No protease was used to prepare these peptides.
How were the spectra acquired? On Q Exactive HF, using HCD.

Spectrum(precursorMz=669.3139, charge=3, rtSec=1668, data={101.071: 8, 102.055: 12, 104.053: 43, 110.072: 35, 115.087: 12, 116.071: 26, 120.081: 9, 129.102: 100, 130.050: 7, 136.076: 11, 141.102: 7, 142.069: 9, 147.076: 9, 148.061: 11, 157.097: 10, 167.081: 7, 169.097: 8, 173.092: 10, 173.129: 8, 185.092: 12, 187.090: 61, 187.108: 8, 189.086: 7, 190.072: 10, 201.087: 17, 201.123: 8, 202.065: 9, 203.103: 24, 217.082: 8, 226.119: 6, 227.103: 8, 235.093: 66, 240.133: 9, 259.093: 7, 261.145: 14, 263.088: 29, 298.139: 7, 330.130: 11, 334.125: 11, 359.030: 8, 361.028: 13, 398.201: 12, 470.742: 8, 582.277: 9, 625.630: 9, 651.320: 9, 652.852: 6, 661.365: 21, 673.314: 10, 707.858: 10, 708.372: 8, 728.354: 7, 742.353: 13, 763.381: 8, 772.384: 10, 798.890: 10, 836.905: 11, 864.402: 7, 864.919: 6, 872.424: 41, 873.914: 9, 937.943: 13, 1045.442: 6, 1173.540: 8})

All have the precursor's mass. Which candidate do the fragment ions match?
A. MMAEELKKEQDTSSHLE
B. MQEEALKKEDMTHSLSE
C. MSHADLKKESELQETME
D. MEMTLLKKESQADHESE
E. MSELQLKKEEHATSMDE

Candidate A.

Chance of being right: 99%
Annotation:
- 235.093: a(2)
- 104.053: imm M
- 872.424: y(15)(2+)
- 110.072: imm H
- 263.088: b(2)
- 261.145: y(2)
- 937.943: y(16)(2+)
- 102.055: imm E
- 398.201: y(3)
- 330.130: int(AEE)
- 836.905: y(14)(2+)
- 334.125: b(3)
- 148.061: y(1)
- 673.314: y(6)
- 707.858: y(12)(2+)
- 772.384: y(13)(2+)
- 651.320: y(11)(2+)
- 625.630: y(16)(3+)
- 101.071: imm Q
- 763.381: y(13)-H2O(2+)
- 1173.540: y(10)
- 130.050: y(1)-H2O
- 1045.442: y(9)